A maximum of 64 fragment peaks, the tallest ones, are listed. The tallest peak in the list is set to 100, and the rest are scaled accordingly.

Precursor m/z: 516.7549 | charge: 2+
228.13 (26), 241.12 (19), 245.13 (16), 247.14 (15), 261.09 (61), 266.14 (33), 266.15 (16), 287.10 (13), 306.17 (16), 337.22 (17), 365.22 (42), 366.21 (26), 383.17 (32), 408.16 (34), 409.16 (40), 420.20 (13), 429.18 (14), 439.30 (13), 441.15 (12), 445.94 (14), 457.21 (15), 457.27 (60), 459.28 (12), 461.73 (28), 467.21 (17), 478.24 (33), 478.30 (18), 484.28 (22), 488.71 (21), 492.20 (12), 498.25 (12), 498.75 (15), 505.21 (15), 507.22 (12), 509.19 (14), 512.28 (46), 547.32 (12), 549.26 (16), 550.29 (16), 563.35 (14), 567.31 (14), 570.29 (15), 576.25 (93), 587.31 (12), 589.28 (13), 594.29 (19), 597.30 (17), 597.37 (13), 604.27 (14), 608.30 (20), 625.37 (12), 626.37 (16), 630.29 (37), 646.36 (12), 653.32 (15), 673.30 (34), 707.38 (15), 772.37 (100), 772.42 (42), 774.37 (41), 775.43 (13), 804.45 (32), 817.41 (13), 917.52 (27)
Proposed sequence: MEFPAPVIE 0.95
PTMs: none
Theoretical neutral mass: 1031.4998 Da
Mass error: -4.4 ppm
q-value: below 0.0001
Protein's organism: Caulobacter vibrioides
Precursor neutral mass: 1031.495 Da
Termini: one end was not made by the enzyme
Residues the ladder does not order: M1-E2, I8-E9
Marked peaks: 772.37 (b7); 576.25 (b5); 261.09 (b2); 457.27 (y4); 772.42 (y7); 365.22 (int(PAPV)); 673.30 (b6); 408.16 (b3); 505.21 (b4)

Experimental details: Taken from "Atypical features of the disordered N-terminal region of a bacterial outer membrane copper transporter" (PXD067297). Biological source: Caulobacter vibrioides NA1000. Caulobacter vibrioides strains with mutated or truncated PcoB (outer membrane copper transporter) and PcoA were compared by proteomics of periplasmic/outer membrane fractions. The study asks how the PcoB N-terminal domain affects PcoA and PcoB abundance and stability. Conditions of this sample: strain: NA1000; medium: PYE. enzyme=trypsin. The spectra were recorded on timsTOF Pro.